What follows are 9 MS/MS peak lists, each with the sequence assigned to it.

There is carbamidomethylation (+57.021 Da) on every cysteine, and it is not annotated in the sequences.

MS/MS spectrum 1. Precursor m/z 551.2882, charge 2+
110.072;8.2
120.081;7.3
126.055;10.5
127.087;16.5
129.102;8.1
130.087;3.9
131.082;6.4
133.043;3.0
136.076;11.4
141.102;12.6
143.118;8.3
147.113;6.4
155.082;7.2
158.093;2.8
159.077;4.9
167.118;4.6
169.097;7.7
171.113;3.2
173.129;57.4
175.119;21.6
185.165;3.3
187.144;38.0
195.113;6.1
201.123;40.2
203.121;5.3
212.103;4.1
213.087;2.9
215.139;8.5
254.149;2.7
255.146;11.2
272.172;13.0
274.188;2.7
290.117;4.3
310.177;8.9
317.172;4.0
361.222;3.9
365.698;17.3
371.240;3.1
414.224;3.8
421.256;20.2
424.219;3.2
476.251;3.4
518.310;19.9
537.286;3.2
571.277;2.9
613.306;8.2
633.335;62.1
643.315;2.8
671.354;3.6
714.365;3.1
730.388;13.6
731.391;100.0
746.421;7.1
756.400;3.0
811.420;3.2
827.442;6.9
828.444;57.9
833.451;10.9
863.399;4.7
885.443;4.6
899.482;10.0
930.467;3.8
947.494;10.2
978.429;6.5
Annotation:
y1: 175.12
y2: 272.17
y3: 371.24
y4: 518.31
y5: 633.34
y5++: 317.17
y6: 746.42
y7: 833.45
y8: 947.49
b2: 155.08
y1-NH3: 158.09
y2-NH3: 255.15
y8-NH3: 930.47
a2: 127.09
Imm-F: 120.08
Proposed peptides:
  GPNSLDFVPR (very high)
Mass error: +0.4 ppm
Share of listed intensity explained: 26%

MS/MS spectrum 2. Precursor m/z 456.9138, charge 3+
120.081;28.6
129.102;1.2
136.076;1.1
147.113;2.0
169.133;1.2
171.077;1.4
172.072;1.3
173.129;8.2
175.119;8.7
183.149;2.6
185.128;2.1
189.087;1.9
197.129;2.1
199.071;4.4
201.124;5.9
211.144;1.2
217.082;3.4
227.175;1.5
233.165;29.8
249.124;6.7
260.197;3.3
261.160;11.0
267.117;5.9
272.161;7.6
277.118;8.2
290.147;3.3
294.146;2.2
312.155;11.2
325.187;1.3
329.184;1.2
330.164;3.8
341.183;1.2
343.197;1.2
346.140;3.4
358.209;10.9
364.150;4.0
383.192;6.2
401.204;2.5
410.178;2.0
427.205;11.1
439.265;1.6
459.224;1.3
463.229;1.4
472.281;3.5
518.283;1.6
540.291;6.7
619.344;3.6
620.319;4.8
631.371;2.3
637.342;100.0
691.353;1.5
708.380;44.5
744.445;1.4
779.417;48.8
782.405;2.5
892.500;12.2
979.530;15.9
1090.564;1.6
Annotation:
y1: 175.12
y2: 290.15
y3: 427.21
y4: 540.29
y5: 637.34
y6: 708.38
y7: 779.42
y8: 892.50
y9: 979.53
b2: 261.16
y3-NH3: 410.18
y5-NH3: 620.32
y6-NH3: 691.35
y10-H2O: 1090.56
b4-H2O: 459.22
a2: 233.17
SL-CO internal: 173.13
PL-CO internal: 183.15
LA internal: 185.13
ES-CO internal: 189.09
ES-H2O internal: 199.07
SL internal: 201.12
PL internal: 211.14
ES internal: 217.08
FE-CO internal: 249.12
SLA internal: 272.16
FE internal: 277.12
ESL-H2O internal: 312.16
ESL internal: 330.16
SLAA internal: 343.20
FES-H2O internal: 346.14
FES internal: 364.15
ESLA internal: 401.20
PLHD internal: 463.23
Imm-F: 120.08
Proposed peptides:
  LFESLAAPLHDR (very high)
Mass error: -0.1 ppm
Share of listed intensity explained: 87%

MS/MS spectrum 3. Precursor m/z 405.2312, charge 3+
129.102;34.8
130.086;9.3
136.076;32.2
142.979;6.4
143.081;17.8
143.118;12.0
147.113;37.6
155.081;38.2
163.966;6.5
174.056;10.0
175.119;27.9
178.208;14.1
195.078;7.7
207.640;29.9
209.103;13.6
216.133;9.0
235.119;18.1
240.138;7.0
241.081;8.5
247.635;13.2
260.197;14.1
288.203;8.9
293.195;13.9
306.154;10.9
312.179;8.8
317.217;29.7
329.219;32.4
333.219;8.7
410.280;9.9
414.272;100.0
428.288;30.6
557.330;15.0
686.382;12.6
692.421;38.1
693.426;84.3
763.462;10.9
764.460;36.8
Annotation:
y1: 147.11
y2: 260.20
y3: 317.22
y4: 414.27
y4++: 207.64
b2: 216.13
b3: 329.22
b4: 428.29
b5: 557.33
y1-H2O: 129.10
y1-NH3: 130.09
b4-H2O: 410.28
PG internal: 155.08
Proposed peptides:
  KSIVEENPGIK (very high)
Mass error: +0.3 ppm
Share of listed intensity explained: 48%
Protein match: FACT complex subunit SSRP1 (LOC113501845, A0A7E5WEV0)

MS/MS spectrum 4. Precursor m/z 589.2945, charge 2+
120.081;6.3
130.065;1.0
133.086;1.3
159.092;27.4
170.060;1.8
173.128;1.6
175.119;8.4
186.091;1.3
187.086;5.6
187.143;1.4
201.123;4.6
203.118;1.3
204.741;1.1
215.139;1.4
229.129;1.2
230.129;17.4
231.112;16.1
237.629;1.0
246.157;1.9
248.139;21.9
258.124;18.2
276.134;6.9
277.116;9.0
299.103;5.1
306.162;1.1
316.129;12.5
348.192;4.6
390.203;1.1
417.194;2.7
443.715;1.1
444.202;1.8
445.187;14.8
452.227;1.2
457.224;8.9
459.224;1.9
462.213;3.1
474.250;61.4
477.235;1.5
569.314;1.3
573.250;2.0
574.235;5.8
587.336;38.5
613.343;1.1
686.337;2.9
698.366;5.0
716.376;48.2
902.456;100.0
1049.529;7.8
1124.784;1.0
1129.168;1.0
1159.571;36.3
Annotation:
y1: 175.12
y2: 246.16
y4: 474.25
y4++: 237.63
y5: 587.34
y6: 716.38
y7: 902.46
y8: 1049.53
b2: 276.13
b3: 462.21
y2-NH3: 229.13
y4-NH3: 457.22
y6-H2O: 698.37
b2-H2O: 258.12
b3-H2O: 444.20
b3-NH3: 445.19
b4-H2O: 573.25
b4-NH3: 574.24
b5-H2O: 686.34
a2: 248.14
WE internal: 316.13
Imm-F: 120.08
Imm-W: 159.09
Proposed peptides:
  QFWELPMAR (very high)
Mass error: -0.5 ppm
Share of listed intensity explained: 76%

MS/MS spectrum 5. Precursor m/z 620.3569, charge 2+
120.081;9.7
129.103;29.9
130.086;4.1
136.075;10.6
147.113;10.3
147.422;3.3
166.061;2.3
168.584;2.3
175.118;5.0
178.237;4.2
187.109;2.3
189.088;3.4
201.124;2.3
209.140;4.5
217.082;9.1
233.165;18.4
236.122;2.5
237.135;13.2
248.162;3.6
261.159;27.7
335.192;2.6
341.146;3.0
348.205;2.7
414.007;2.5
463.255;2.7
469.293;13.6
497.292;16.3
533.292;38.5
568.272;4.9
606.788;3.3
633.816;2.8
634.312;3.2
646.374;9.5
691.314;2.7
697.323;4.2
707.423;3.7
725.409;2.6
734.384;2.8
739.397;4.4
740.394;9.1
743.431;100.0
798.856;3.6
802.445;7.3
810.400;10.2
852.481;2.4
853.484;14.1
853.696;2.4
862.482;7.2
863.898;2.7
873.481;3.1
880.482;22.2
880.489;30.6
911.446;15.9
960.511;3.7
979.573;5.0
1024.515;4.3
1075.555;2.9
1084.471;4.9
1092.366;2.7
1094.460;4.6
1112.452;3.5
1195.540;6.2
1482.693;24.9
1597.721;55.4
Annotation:
y1: 147.11
y2: 248.16
y3: 335.19
y5: 533.29
y6: 646.37
y7: 743.43
y8: 880.49
b2: 261.16
b4: 497.29
b6: 707.42
y1-H2O: 129.10
y1-NH3: 130.09
y8-H2O: 862.48
a2: 233.17
a4: 469.29
TS internal: 189.09
VH-CO internal: 209.14
VH internal: 237.14
HPL internal: 348.21
Imm-F: 120.08
Proposed peptides:
  FLVHPLPTSTK (very high)
Mass error: -2.5 ppm
Share of listed intensity explained: 54%
Protein match: Leukocyte elastase inhibitor-like isoform X1 (LOC113497357, A0A7E5VWM7)

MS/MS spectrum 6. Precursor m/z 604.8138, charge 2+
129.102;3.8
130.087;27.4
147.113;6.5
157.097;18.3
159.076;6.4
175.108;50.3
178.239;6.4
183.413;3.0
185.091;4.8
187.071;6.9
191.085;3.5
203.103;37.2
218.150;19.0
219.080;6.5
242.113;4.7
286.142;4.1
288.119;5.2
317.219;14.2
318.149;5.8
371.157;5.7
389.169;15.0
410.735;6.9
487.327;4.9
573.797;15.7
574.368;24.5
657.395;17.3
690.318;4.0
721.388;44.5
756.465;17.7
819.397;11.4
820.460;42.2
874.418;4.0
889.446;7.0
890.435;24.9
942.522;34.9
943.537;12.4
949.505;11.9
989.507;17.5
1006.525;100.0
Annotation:
y1: 147.11
y2: 218.15
y3: 317.22
y5: 487.33
y7: 721.39
y8: 820.46
y8++: 410.74
y9: 949.51
y10: 1006.53
b2: 203.10
b4: 389.17
y1-H2O: 129.10
y1-NH3: 130.09
y7-CH4SO: 657.40
y8-CH4SO: 756.47
y10-CH4SO: 942.52
y10-NH3: 989.51
b2-H2O: 185.09
b3-H2O: 242.11
b4-H2O: 371.16
a2: 175.11
TG internal: 159.08
GE internal: 187.07
GEV internal: 286.14
TGE internal: 288.12
Proposed peptides:
  TTGEVM[Oxidation]SGIVAK (very high)
Mass error: +1.0 ppm
Share of listed intensity explained: 78%

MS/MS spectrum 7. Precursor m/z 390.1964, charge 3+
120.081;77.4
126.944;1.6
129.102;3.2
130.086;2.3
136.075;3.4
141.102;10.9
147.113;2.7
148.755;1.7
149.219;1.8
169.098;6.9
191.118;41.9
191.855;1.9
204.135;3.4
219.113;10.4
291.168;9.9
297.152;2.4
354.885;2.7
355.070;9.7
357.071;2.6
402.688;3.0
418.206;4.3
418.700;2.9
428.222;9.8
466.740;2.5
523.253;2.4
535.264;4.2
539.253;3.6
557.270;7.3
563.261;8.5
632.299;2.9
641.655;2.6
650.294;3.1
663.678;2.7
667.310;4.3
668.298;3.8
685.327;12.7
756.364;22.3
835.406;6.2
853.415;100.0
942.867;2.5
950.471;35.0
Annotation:
y1: 147.11
y2: 204.14
y3: 291.17
y4: 428.22
y5: 557.27
y6: 685.33
y7: 756.36
y8: 853.42
y9: 950.47
b2: 219.11
y1-H2O: 129.10
y1-NH3: 130.09
y5-H2O: 539.25
y6-H2O: 667.31
y6-NH3: 668.30
y8-H2O: 835.41
y8-H2O++: 418.21
y8-NH3++: 418.70
y9-H2O++: 466.74
a2: 191.12
AP-CO internal: 141.10
AP internal: 169.10
PPAQE internal: 523.25
PAQEH internal: 563.26
PAQEHS internal: 650.29
Imm-F: 120.08
Proposed peptides:
  FAPPAQEHSGK (very high)
Mass error: +0.1 ppm
Share of listed intensity explained: 90%
Protein match: SOSS complex subunit B homolog (LOC113494403, A0A7E5VJP9)

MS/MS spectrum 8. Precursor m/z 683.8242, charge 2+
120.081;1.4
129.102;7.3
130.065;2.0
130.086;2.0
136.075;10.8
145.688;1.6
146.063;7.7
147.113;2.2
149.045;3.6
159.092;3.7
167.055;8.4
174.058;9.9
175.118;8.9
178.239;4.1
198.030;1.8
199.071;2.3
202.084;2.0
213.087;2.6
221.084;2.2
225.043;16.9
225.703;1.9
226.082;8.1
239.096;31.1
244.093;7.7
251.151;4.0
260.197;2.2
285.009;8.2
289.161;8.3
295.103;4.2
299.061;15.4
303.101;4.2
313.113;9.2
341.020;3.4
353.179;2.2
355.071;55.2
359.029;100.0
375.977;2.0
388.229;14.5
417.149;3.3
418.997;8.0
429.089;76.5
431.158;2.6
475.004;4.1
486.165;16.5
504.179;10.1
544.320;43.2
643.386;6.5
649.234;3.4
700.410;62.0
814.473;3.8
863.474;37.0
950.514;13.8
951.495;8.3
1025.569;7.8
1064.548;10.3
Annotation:
y1: 175.12
y2: 289.16
y3: 388.23
y5: 544.32
y6: 643.39
y7: 700.41
y8: 863.47
y9: 950.51
y10: 1064.55
b1: 174.06
b2: 303.10
b3: 417.15
b4: 504.18
b4-H2O: 486.17
b5-H2O: 649.23
a1: 146.06
Imm-Y: 136.08
Proposed peptides:
  [Acetyl]-MENSYGVGVVNR (very high)
Mass error: -0.6 ppm
Share of listed intensity explained: 39%

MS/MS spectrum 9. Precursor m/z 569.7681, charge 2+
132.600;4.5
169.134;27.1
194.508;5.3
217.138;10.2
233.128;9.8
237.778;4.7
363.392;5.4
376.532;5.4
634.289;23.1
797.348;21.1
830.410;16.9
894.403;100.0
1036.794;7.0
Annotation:
y6: 634.29
y7: 797.35
y8: 894.40
y8-CH4SO: 830.41
a2: 217.14
Proposed peptides:
  LMPYGDM[Oxidation]PAK (high)
Mass error: +1.6 ppm
Share of listed intensity explained: 71%
Protein match: Myotubularin-related protein 10-B (LOC113503600, A0A7E5WL24)

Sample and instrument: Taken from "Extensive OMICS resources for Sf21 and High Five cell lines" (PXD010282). Organisms in this study: Spodoptera frugiperda and Trichoplusia ni. The digesting enzyme was trypsin. Fragments with a clear isotope pattern were recalculated as singly charged ions.